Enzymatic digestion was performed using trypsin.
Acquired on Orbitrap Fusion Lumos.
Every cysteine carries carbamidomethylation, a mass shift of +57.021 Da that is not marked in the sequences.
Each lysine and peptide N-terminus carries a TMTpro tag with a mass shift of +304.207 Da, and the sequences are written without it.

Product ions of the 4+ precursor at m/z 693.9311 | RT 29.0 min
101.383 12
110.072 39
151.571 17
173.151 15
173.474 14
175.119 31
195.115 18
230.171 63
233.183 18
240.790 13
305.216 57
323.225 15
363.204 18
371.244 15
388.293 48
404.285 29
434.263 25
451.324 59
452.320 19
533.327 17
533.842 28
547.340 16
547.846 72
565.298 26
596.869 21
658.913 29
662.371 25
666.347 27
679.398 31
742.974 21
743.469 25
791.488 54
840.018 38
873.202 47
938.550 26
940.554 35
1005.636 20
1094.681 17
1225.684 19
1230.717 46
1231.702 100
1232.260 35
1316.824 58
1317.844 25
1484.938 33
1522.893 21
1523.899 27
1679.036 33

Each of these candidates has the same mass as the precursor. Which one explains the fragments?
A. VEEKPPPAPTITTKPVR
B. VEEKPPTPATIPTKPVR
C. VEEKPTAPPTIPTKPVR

A, peptide VEEKPPPAPTITTKPVR.

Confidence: 0.99
Peak identities: b4^2 (547.846) | y9 (1316.824) | whole tag (305.216) | y12^2 (791.488) | y13^2 (840.018) | y13 (1679.036) | y11 (1484.938) | y1 (175.119) | b1 (404.285) | y9^2 (658.913) | b3 (662.371) | y11^2 isotope (743.469) | y11^2 (742.974) | y6 (1005.636) | internal-PPPA (363.204) | b2 (533.327) | b4 (1094.681) | y3 (371.244)